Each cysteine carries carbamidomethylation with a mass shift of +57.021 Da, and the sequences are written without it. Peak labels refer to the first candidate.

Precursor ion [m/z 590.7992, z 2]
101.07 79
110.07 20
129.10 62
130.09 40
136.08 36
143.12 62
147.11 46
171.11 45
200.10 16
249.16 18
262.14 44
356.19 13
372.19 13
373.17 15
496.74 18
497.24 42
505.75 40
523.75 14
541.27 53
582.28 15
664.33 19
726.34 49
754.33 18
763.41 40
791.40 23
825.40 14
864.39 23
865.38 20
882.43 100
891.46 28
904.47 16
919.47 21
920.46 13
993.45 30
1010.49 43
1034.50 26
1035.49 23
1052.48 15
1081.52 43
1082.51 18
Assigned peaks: no ion series assigned
First choice: no peptide assigned
Precursor neutral mass: 1179.584 Da

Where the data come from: The sample was taken from Homo sapiens. Recorded for this sample: strain: HepG2; material: cells; genotype: FLAG-tagged Fam20C overexpression; extract: anti-FLAG immunoprecipitation, in-gel digest. Protein cleavage by trypsin. Fragment spectra were generated by HCD and measured on Q Exactive.